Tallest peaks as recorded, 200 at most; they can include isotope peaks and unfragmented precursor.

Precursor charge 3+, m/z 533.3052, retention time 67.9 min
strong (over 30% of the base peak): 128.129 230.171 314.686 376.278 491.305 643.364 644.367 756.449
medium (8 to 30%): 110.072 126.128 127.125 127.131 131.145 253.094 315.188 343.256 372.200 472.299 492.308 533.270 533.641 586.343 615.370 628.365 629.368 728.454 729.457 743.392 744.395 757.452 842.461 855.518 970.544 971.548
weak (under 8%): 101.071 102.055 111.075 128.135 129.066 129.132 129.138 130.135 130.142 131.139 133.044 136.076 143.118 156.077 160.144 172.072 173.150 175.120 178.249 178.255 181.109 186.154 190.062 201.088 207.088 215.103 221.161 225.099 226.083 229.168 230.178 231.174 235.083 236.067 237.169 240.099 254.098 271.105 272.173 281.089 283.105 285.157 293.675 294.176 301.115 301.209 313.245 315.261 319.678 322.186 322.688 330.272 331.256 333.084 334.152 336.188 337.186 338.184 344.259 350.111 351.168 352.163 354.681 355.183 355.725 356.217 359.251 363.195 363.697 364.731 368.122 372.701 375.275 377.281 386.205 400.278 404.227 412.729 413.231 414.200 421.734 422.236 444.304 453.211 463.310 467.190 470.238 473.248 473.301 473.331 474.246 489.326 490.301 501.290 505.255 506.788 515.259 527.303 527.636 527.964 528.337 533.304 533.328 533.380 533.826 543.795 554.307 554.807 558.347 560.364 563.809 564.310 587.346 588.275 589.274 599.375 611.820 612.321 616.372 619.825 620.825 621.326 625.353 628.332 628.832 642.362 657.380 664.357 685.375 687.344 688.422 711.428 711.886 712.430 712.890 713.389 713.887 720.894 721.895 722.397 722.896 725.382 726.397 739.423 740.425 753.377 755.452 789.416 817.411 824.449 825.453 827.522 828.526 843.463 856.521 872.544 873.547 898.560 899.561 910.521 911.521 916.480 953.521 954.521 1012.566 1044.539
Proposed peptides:
#1 [TMT6plex]-LENGIVDHDK[TMT6plex] (prob. 0.99)
Formula: C64[13C]8H118N16[15N]2O22
Monoisotopic mass: 1596.8877 Da
Precursor error: +3.8 ppm
Backbone bonds with an ion: 9 of 9
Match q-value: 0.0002
Precursor neutral mass: 1596.894 Da
Order not shown by the fragments: none
Labelled peaks:
| m/z | ion |
|---|---|
| 102.06 | immonium E |
| 110.07 | immonium H |
| 111.08 | immonium H 13C |
| 126.13 | tag reporter |
| 127.13 | tag reporter |
| 127.13 | tag reporter |
| 128.13 | tag reporter |
| 128.14 | tag reporter |
| 129.13 | tag reporter |
| 129.14 | tag reporter |
| 130.14 | tag reporter |
| 130.14 | tag reporter |
| 131.14 | tag reporter |
| 131.15 | tag reporter |
| 172.07 | internal NG |
| 215.10 | internal VD |
| 225.10 | internal DH-CO |
| 230.17 | intact tag |
| 231.17 | intact tag 13C |
| 253.09 | internal DH |
| 254.10 | internal DH 13C |
| 283.11 | internal ENG-H2O |
| 285.16 | internal NGI |
| 301.12 | internal ENG |
| 314.69 | y3²⁺ |
| 315.19 | y3²⁺ 13C |
| 315.26 | a1 |
| 343.26 | b1 |
| 344.26 | b1 13C |
| 352.16 | internal VDH |
| 359.25 | y1-NH3 |
| 363.20 | y4-H2O²⁺ |
| 363.70 | y4-H2O²⁺ 13C |
| 368.12 | internal DHD |
| 372.20 | y4²⁺ |
| 372.70 | y4²⁺ 13C |
| 376.28 | y1 |
| 377.28 | y1 13C |
| 412.73 | y5-H2O²⁺ |
| 413.23 | y5-H2O²⁺ 13C |
| 414.20 | internal ENGI |
| 421.73 | y5²⁺ |
| 422.24 | y5²⁺ 13C |
| 444.30 | a2 |
| 467.19 | internal VDHD |
| 472.30 | b2 |
| 473.30 | b2 13C |
| 491.31 | y2 |
| 492.31 | y2 13C |
| 506.79 | y7²⁺ |
| 527.30 | p-H2O³⁺ |
| 533.30 | p³⁺ |
| 554.31 | b8²⁺ |
| 554.81 | y8-H2O²⁺ |
| 558.35 | a3 |
| 563.81 | y8²⁺ |
| 564.31 | y8²⁺ 13C |
| 586.34 | b3 |
| 587.35 | b3 13C |
| 611.82 | b9²⁺ |
| 612.32 | b9²⁺ 13C |
| 615.37 | a4 |
| 616.37 | a4 13C |
| 625.35 | b4-H2O |
| 628.33 | y9²⁺ |
| 628.37 | y3 |
| 628.83 | y9²⁺ 13C |
| 629.37 | y3 13C |
| 643.36 | b4 |
| 644.37 | b4 13C |
| 725.38 | y4-H2O |
| 728.45 | a5 |
| 729.46 | a5 13C |
| 739.42 | b5-NH3 |
| 740.43 | b5-NH3 13C |
| 743.39 | y4 |
| 744.40 | y4 13C |
| 756.45 | b5 |
| 757.45 | b5 13C |
| 824.45 | y5-H2O |
| 825.45 | y5-H2O 13C |
| 827.52 | a6 |
| 828.53 | a6 13C |
| 842.46 | y5 |
| 843.46 | y5 13C |
| 855.52 | b6 |
| 856.52 | b6 13C |
| 953.52 | b7-NH3 |
| 954.52 | b7-NH3 13C |
| 970.54 | b7 |
| 971.55 | b7 13C |
| 1012.57 | y7 |
Apparently also in the isolation window: [TMT6plex]-AVQEC[Carbamidomethyl]VQAGAEAGASPK[TMT6plex] (4+), giving b2 400.28, y2 473.33, b3 528.34, y3 560.36, b4 657.38, y5 688.42, b5 817.41, b6 916.48, b7 1044.54

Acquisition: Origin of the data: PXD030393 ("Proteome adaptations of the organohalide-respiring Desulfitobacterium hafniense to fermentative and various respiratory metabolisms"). This sample is of Desulfitobacterium hafniense DCB-2 origin. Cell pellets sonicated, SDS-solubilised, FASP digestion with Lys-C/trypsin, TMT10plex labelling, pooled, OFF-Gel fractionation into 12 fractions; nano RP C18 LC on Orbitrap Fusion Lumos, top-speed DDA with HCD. Conditions of this sample: strain: DCB-2; material: cells; extract: OFF-Gel peptide fraction; fraction: 02. Digestion: trypsin. The instrument in this experiment was Orbitrap Fusion Lumos; ions were fragmented by HCD.